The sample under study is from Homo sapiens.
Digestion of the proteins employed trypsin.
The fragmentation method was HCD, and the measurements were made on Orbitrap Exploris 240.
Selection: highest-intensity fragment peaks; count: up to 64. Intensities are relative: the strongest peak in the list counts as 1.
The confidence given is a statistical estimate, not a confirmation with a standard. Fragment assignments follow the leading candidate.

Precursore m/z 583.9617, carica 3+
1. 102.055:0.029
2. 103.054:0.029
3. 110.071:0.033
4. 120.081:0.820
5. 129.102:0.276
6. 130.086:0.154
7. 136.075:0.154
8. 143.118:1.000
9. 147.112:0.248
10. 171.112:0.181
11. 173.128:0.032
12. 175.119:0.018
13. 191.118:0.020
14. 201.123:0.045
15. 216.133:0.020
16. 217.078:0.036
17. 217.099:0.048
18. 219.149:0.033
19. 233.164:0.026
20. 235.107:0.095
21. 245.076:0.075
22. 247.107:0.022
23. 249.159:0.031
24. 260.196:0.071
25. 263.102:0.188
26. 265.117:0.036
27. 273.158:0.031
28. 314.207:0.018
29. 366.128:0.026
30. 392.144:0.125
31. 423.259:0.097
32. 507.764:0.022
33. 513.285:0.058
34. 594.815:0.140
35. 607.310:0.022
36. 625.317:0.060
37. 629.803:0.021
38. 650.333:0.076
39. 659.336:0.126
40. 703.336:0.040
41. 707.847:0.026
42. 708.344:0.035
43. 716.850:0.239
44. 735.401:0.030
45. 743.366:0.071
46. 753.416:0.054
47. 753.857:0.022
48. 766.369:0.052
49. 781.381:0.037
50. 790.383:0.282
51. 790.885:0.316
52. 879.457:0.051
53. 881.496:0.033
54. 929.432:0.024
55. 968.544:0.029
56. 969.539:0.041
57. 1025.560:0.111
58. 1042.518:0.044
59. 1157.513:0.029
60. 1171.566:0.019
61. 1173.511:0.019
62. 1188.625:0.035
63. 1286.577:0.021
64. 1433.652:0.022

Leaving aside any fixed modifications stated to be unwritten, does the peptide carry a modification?
Modifications to report: none.

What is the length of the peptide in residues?
15 residues in total.

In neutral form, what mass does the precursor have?
From (m/z − 1.00728) × 3 we get 1748.863 Da.

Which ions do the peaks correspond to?
* 147.112 = y1
* 260.196 = y2
* 423.259 = y3
* 625.317 = y5
* 753.416 = y6
* 968.544 = y8
* 1025.560 = y9
* 513.285 = y9++
* 1188.625 = y10
* 594.815 = y10++
* 659.336 = y11++
* 716.850 = y12++
* 790.383 = y13++
* 171.112 = b2
* 129.102 = y1-H2O
* 130.086 = y1-NH3
* 607.310 = y5-H2O
* 735.401 = y6-H2O
* 650.333 = y11-H2O++
* 707.847 = y12-H2O++
* 781.381 = y13-H2O++
* 143.118 = a2
* 216.133 = internal SK
* 235.107 = internal FD-CO
* 245.076 = internal DE
* 263.102 = internal FD
* 366.128 = internal SDY
* 392.144 = internal FDE
* 102.055 = imm. E
* 120.081 = imm. F
* 136.075 = imm. Y
* 708.344 = y12-H2O++ isotope
* 790.885 = y13++ isotope

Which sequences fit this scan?
GLFDEYGSKKSDYIK (very strong, 99%)

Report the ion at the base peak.
For m/z 143.118, the assignment is a2: the first 2 residues (GL), charge 1+, minus CO.

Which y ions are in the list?
y1, y2, y3, y5, y6, y8, y9, y10, y11, y12 and y13.

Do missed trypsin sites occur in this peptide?
The missed-cleavage count is 2, with no cut after K9 and K10.